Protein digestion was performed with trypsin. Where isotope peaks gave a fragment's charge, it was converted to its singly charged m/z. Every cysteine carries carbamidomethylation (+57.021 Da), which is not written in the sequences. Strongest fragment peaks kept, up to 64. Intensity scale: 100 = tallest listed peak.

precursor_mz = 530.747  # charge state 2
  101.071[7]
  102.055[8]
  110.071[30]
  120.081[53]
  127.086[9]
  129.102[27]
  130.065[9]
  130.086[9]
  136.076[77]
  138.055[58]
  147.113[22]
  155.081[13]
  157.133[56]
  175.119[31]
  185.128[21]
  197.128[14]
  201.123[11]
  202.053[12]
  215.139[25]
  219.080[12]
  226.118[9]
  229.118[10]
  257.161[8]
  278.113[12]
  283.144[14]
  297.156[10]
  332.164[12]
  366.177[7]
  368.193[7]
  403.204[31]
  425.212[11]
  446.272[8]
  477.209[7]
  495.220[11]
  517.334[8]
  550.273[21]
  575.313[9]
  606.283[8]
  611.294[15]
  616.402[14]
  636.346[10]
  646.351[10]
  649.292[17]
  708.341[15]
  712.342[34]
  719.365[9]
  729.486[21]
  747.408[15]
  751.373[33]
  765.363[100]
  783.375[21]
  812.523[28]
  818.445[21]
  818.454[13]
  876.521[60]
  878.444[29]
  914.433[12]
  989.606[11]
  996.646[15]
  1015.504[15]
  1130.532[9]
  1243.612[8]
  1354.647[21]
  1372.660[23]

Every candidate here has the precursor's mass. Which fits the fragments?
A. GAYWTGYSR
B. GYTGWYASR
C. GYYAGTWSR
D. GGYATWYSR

Answer D: GGYATWYSR.

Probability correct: 99%
Ion assignments: [(175.119, "y1"), (425.212, "y3"), (611.294, "y4"), (712.342, "y5"), (783.375, "y6"), (278.113, "b3"), (765.363, "y6-H2O"), (136.076, "imm Y")]